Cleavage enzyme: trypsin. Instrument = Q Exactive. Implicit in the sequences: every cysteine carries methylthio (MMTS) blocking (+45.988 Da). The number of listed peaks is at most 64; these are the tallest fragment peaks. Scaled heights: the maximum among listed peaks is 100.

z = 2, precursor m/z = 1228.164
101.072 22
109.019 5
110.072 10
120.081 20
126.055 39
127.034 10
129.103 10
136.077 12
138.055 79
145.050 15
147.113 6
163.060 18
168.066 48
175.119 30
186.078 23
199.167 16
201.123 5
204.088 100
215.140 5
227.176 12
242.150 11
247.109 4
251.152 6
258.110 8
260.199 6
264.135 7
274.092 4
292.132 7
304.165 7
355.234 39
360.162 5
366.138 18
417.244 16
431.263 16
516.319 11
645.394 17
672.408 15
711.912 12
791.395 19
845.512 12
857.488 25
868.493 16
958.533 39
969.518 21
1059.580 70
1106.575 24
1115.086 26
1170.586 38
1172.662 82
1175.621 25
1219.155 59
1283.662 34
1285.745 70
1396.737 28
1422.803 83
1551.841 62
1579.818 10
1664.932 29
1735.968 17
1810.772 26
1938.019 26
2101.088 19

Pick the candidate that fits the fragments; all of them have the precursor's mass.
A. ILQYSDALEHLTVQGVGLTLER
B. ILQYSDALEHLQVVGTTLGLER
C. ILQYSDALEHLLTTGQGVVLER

C - ILQYSDALEHLLTTGQGVVLER. b and y ions matched: 20 for A, 20 for B and 26 for C.

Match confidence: 0.99
Ion assignments: 101.072: imm(Q), 110.072: imm(H), 136.077: imm(Y), 175.119: y1, 215.140: int. LT, 227.176: b2, 242.150: int. LQ, 251.152: int. HL, 264.135: int. QY-CO, 292.132: int. QY, 304.165: y2, 355.234: b3, 417.244: y3, 516.319: y4, 672.408: y6, 711.912: y13++, 791.395: b7, 857.488: y8, 868.493: y16++, 958.533: y9, 969.518: y18++, 1059.580: y10, 1106.575: y20-NH3++, 1115.086: y20++, 1170.586: b10, 1172.662: y11, 1219.155: parent-H2O++, 1283.662: b11, 1285.745: y12, 1396.737: b12, 1422.803: y13, 1551.841: y14, 1664.932: y15, 1735.968: y16, 1938.019: y18, 2101.088: y19